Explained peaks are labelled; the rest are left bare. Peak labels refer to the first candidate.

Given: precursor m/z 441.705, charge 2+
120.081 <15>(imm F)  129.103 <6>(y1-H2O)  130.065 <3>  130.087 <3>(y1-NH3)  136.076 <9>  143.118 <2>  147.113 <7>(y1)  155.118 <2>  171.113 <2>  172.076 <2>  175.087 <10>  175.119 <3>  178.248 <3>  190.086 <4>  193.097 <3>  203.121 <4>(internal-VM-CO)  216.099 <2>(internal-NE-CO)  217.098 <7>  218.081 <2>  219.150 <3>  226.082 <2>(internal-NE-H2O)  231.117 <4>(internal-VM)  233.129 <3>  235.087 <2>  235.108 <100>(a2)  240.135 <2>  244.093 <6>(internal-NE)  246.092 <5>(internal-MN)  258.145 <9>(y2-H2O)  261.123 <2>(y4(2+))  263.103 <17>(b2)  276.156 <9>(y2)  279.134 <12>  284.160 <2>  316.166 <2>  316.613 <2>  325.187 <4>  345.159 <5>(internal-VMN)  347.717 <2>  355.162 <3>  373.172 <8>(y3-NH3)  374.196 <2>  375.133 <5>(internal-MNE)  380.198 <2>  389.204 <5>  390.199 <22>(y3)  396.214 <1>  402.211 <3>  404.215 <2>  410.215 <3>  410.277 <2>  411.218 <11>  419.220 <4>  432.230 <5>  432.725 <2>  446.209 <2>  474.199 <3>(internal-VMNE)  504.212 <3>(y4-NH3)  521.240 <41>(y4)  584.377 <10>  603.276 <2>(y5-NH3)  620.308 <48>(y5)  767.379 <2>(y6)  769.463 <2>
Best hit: DFVMNEK 99%
Cleavages seen: 6 of 6 | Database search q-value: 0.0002 | Precursor neutral mass: 881.395 Da

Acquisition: This one is from Moorella thermoacetica ATCC 39073. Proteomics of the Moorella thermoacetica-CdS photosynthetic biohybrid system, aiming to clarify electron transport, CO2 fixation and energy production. Sample conditions: strain: ATCC 39073. Proteolysis: trypsin. Spectra were acquired by HCD fragmentation; the instrument was Orbitrap Fusion Lumos.